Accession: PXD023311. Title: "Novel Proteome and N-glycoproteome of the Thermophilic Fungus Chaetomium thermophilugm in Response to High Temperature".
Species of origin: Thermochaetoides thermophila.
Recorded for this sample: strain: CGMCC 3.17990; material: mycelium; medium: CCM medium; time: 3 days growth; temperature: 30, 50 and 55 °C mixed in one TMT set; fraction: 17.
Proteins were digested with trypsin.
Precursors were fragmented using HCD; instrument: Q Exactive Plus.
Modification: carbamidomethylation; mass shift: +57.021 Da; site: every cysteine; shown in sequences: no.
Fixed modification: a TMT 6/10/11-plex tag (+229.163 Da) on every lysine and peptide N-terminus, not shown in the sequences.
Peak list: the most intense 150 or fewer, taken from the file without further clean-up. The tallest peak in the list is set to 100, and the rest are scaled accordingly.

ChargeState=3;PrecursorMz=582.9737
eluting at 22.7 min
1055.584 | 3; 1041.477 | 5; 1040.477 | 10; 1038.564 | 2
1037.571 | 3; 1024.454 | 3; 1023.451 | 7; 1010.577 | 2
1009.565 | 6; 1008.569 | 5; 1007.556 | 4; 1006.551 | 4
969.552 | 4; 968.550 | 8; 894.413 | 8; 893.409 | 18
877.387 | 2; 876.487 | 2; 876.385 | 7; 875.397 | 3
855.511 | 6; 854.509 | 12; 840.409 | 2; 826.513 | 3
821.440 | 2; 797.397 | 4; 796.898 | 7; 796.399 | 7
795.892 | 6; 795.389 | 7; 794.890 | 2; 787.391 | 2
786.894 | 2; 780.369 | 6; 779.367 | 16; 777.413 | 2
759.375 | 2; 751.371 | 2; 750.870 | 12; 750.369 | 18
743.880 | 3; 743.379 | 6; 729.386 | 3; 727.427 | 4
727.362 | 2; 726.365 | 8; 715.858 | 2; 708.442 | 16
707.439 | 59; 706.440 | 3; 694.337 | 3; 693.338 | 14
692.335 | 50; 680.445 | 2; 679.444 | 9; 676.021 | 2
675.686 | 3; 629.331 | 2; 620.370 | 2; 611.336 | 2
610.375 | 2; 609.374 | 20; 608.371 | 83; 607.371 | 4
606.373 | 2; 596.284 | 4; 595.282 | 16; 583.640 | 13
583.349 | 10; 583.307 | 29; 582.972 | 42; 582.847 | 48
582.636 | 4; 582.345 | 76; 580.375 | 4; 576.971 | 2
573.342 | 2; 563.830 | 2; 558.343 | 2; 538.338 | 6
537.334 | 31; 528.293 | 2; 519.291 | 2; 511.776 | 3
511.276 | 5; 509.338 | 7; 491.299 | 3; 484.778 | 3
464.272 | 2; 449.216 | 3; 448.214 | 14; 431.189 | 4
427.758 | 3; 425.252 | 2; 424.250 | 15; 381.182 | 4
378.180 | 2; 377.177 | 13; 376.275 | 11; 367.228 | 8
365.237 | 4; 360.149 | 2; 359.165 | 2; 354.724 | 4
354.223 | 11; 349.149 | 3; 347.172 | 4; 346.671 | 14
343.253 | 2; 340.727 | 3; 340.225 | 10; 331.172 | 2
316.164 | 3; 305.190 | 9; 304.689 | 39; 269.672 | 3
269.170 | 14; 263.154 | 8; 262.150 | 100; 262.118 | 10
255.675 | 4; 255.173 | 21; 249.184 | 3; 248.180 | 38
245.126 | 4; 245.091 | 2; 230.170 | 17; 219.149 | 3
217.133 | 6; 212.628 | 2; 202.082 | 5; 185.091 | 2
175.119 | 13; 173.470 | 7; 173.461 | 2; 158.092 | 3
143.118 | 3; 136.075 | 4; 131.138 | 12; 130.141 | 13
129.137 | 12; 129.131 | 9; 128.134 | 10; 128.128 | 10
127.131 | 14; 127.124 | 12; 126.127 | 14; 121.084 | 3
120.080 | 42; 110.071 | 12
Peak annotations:
175.12	y1 +R
262.15	y2 +S
377.18	y3 +N[Deamidated]
448.21	y4 +A
595.28	y5 +F
692.34	y6 +P
346.67	y6²⁺
779.37	y7 +S
893.41	y8 +N
1040.48	y9 +F
367.23	b1 +H
424.25	b2 +G
212.63	b2²⁺
537.33	b3 +I
269.17	b3²⁺
608.37	b4 +A
304.69	b4²⁺
707.44	b5 +V
354.22	b5²⁺
854.51	b6 +F
427.76	b6²⁺
968.55	b7 +N
484.78	b7²⁺
1055.58	b8 +S
528.29	b8²⁺
743.38	b12²⁺
158.09	y1-NH3
245.13	y2-NH3
359.17	y3-H2O
360.15	y3-NH3
431.19	y4-NH3
381.18	y7-H2O²⁺
875.40	y8-H2O
876.39	y8-NH3
1023.45	y9-NH3
1037.57	b8-H2O
519.29	b8-H2O²⁺
509.34	a3
580.38	a4
679.44	a5
826.51	a6
576.97	prec-H2O³⁺
582.97	prec³⁺
185.09	internal SP
202.08	internal NS
262.12	internal FN
316.16	internal PFA
349.15	internal FNS
110.07	immonium H
120.08	immonium F
230.17	intact tag
126.13	reporter
127.12	reporter
127.13	reporter
128.13	reporter
128.13	reporter
129.13	reporter
129.14	reporter
130.14	reporter
131.14	reporter
121.08	immonium F isotope
263.15	y2 isotope
269.67	b3²⁺ isotope
305.19	b4²⁺ isotope
347.17	y6²⁺ isotope
354.72	b5²⁺ isotope
378.18	y3 isotope
425.25	b2 isotope
449.22	y4 isotope
538.34	b3 isotope
583.31	prec³⁺ isotope
583.64	prec³⁺ 2nd isotope
596.28	y5 isotope
609.37	b4 isotope
610.38	b4 2nd isotope
680.45	a5 isotope
693.34	y6 isotope
694.34	y6 2nd isotope
708.44	b5 isotope
743.88	b12²⁺ isotope
780.37	y7 isotope
855.51	b6 isotope
877.39	y8-NH3 isotope
894.41	y8 isotope
969.55	b7 isotope
1024.45	y9-NH3 isotope
1041.48	y9 isotope
Likeliest peptide: HGIAVFNSPFAN[Deamidated]SR
Probability: 99%
Modifications: deamidation on N12 | Precursor error: -3.4 ppm | Intensity explained: 71% | Backbone bonds with an ion: 13 of 13 | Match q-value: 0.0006 | Protein match: 2-oxoglutarate reductase (CTHT_0028080, G0S7G7) | Position in protein: 151-164 | Observed mass: 1745.899 Da | Order taken from the database: none